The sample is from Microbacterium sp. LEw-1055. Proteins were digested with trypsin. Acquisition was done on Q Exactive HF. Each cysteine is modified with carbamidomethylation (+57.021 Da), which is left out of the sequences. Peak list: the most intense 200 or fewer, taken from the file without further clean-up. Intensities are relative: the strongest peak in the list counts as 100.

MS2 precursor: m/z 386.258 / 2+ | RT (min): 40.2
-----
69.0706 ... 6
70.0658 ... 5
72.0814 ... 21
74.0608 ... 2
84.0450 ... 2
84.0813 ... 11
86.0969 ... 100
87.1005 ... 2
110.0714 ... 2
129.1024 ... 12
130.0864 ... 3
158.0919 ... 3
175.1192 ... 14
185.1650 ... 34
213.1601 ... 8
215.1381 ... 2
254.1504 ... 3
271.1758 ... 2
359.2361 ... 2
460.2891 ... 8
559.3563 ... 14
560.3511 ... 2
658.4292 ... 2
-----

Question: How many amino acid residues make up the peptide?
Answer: 7 amino acid residues.

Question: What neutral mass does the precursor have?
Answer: 770.501 Da, from (m/z − 1.00728) × 2.

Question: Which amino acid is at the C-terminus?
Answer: Residue: arginine (R).

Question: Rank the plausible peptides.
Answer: IVVTALR
P(correct): 99%

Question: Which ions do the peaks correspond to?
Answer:
175.1192,y1
460.2891,y4
559.3563,y5
658.4292,y6
213.1601,b2
158.0919,y1-NH3
271.1758,y2-NH3
185.1650,a2
72.0814,immonium V
74.0608,immonium T
86.0969,immonium L/I
87.1005,immonium L/I M+1

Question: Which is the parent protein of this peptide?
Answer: Phosphate-specific transport system accessory protein PhoU (MTE01_10590, A0A4Y3QIR8, Microbacterium testaceum), residues 79 to 85 (shared; other genes: 5).

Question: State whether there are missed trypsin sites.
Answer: Missed cleavages: none.

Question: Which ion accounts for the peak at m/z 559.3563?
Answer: You are looking at y5 at m/z 559.3563, which corresponds to the last 5 residues (VTALR), charge 1+.

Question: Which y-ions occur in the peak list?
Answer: y1, y4, y5 and y6.